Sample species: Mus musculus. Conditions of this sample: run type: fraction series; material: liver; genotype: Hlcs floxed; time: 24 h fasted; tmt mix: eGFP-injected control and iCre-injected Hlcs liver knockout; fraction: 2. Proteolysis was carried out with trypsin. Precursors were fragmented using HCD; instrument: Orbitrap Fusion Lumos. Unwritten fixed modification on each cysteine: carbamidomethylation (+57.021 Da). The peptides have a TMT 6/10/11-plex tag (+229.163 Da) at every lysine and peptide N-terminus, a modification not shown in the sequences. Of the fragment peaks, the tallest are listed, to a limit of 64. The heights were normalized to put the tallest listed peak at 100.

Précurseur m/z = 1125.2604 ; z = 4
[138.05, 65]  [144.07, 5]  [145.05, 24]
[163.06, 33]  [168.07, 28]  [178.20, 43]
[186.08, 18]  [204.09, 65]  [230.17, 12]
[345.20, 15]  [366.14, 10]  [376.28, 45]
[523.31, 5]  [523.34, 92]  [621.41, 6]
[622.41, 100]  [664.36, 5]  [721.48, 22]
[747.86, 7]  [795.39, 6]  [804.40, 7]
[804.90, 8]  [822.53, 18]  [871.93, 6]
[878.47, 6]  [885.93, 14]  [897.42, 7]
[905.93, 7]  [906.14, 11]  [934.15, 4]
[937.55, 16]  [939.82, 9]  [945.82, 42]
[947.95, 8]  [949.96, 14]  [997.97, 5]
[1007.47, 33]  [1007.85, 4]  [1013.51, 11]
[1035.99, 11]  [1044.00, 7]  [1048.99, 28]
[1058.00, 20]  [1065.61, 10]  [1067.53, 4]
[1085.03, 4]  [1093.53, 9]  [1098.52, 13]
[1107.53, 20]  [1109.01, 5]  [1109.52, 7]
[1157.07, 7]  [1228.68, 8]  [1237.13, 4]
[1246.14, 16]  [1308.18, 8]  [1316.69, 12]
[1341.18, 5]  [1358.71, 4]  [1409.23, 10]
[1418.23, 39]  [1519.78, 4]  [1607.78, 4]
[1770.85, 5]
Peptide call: DYRPSAGN(+1864.63)NSLYQDTVVFK selected as M+1 (probable)
Modified residues: an N-glycan of composition HexNAc2Hex9 on N8
Calculated monoisotopic mass: 4496.0040 Da
Bond coverage: 10 of 18
Order not shown by the fragments: Y2-R3, P4-L11
Annotated peaks: 138.05 oxonium HexNAc fragment, 144.07 oxonium HexNAc fragment, 168.07 oxonium HexNAc-2H2O, 186.08 oxonium HexNAc-H2O, 204.09 oxonium HexNAc, 230.17 intact tag, 345.20 b1, 366.14 oxonium HexHexNAc, 376.28 y1, 523.34 y2, 622.41 y3, 664.36 b3, 721.48 y4, 822.53 y5, 897.42 b14-NH3²⁺, 905.93 b14²⁺, 937.55 y6, 945.82 Y1³⁺, 947.95 b15-NH3²⁺, 1013.51 Y2³⁺, 1065.61 y7, 1067.53 Y3³⁺, 1228.68 y8, 1316.69 Y0²⁺, 1418.23 Y1²⁺, 1519.78 Y2²⁺